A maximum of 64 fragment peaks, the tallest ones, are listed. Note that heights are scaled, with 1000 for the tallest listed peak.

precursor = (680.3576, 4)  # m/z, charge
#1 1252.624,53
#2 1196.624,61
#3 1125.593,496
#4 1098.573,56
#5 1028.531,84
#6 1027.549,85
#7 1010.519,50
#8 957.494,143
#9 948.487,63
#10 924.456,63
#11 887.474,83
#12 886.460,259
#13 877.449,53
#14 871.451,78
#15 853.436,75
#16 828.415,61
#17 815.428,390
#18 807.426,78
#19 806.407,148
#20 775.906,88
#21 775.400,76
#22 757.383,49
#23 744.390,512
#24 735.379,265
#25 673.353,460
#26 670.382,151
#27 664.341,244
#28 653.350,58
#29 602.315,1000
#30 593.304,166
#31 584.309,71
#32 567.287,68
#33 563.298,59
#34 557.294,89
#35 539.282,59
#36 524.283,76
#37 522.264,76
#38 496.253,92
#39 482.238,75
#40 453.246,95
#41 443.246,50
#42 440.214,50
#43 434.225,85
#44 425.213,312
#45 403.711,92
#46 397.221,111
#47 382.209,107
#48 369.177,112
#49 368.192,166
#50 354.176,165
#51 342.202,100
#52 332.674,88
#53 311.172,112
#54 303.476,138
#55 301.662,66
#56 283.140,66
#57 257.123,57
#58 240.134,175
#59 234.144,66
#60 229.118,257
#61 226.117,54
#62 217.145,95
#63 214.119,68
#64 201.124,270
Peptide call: DLITNIGSGVGAAPAGGAAPAAAAAAPAAESK, probability 99%
Formula: C116H192N34O41 | Monoisotopic mass: 2717.3984 Da | Precursor mass error: +1.1 ppm | Explained intensity: 73% | Bond coverage: 20 of 31 | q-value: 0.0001 | Order not fixed by the main ion series: D1-L2, G7-G9, V10-G11, P14-A18, P27-A28, A29-E30, S31-K32
Ion assignments:
  234.144 y2
  434.225 y4
  602.315 y6
  301.662 y6++
  673.353 y7
  744.390 y8
  815.428 y9
  886.460 y10
  957.494 y11
  1028.531 y12
  1125.593 y13
  563.298 y13++
  1196.624 y14
  775.400 y19++
  229.118 b2
  342.202 b3
  443.246 b4
  557.294 b5
  670.382 b6
  871.451 b9
  1027.549 b11
  1098.573 b12
  584.309 y6-H2O
  539.282 b5-H2O
  653.350 b6-NH3
  853.436 b9-H2O
  1010.519 b11-NH3
  201.124 a2
  214.119 int GVG
  226.117 int PAG
  240.134 int AAP
  257.123 int AGGA
  283.140 int PAGG
  311.172 int AAPA
  354.176 int PAGGA
  369.177 int PAAE
  382.209 int PAAAA
  425.213 int PAGGAA
  453.246 int PAAAAA
  775.906 y19++ isotope

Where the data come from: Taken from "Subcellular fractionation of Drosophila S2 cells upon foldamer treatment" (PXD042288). The sample was prepared from Drosophila melanogaster. Experimental condition: material: cultured cells; medium: Schneider's Drosophila medium; time: 48 h. Protease for the digest: trypsin. The fragmentation method was HCD, and the measurements were made on Q Exactive HF.